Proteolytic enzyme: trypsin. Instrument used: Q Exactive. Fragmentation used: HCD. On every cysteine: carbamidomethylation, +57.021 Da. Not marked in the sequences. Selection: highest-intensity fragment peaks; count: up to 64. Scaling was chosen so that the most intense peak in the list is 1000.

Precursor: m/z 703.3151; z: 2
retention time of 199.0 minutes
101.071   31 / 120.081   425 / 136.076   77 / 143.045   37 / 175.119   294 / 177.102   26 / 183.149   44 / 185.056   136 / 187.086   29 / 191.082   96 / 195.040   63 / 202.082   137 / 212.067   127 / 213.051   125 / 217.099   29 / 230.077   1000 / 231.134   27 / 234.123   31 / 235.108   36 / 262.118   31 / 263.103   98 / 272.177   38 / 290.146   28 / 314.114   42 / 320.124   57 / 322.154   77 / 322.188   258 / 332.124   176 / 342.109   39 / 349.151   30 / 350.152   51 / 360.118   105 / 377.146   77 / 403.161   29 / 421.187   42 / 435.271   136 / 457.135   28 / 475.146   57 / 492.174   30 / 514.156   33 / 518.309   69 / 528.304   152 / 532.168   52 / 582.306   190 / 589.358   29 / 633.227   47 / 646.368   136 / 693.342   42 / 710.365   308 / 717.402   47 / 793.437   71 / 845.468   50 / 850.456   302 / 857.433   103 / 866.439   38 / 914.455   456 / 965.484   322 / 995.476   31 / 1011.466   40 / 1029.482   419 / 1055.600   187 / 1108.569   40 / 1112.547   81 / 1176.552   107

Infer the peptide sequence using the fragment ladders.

Neutral mass 1404.616 Da (precursor m/z 703.3151, 2+).

y series, read from the C-terminus, starting from water plus a proton (19.018):
y1 175.119: +156.101 = R
y2 322.188: +147.069 = F
y3 435.271: +113.083 = L/I
y4 582.306: +147.035 = M(+15.99)
y5 710.365: +128.059 = Q
y6 857.433: +147.068 = F
y7 914.455: +57.022 = G
y8 1029.482: +115.027 = D
y9 1176.552: +147.070 = F
Step from the last y ion to MH+: 229.07 = a gap that fits D + N (order open)

The b ions, taken from the N-terminus, build up from a proton (1.007):
b2 230.077: +229.070 = a gap that fits D + N (order open)
b3 377.146: +147.069 = F
b4 492.174: +115.028 = D

So far the sequence reads [gap 229.070]FDGFQM(ox)LFR, with masses in place of the unread parts. Any L could be I.

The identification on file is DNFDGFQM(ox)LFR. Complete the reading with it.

The gap of 229.070 is DN, calculated 229.070.
Total: 1404.613 Da calculated, 1404.616 Da from the precursor.

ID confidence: 99%
Peaks accounted for: y1 (175.119), y2 (322.188), y3 (435.271), y4 (582.306), y5 (710.365), y6 (857.433), y7 (914.455), y8 (1029.482), y9 (1176.552), b2 (230.077), b3 (377.146), b4 (492.174), y4-CH4SO (518.309), y5-CH4SO (646.368), y5-NH3 (693.342), y6-CH4SO (793.437), y7-CH4SO (850.456), y8-CH4SO (965.484), y8-H2O (1011.466), y9-CH4SO (1112.547), b2-H2O (212.067), b2-NH3 (213.051), b3-NH3 (360.118), b4-NH3 (475.146), b5-NH3 (532.168), a2 (202.082), a3 (349.151), int(NF-CO) (234.123), int(FD-CO) (235.108), int(NF) (262.118), int(FD) (263.103), int(FDG) (320.124), imm. Q (101.071), imm. F (120.081)